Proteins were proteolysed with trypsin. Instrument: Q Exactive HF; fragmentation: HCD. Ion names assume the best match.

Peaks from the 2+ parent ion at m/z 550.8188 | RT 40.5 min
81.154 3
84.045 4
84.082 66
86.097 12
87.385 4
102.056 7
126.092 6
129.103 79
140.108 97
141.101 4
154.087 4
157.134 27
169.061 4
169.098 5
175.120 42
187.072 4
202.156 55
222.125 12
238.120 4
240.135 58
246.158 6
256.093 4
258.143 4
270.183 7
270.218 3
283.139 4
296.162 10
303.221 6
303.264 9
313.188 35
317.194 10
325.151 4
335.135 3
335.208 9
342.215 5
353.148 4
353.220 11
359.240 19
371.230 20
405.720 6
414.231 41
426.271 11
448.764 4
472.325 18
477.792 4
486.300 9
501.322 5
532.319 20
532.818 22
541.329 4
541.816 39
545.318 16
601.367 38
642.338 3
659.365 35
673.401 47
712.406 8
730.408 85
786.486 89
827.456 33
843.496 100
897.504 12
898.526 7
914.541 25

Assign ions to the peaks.
175.12 y(1); 359.24 y(2); 472.33 y(3); 601.37 y(4); 730.41 y(5); 843.50 y(6); 486.30 y(7)^2; 258.14 b(2); 371.23 b(3); 342.22 y(2)-NH3; 712.41 y(5)-H2O; 477.79 y(7)-NH3^2; 240.14 b(2)-H2O; 353.22 b(3)-H2O; 102.06 a(1); 541.82 precursor-H2O^2; 84.05 imm E-H2O; 84.08 imm K-NH3; 86.10 imm L/I

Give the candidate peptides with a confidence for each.
EKLEELK[+56.0262]R
Estimated probability: 0.90

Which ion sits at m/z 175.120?
Peak m/z 175.120 -> y(1): the last residue (R), charge 1+.

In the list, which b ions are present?
b2 and b3.

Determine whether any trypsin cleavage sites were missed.
Yes, 1; the enzyme did not cut after K2.

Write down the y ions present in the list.
y1, y2, y3, y4, y5, y6 and y7.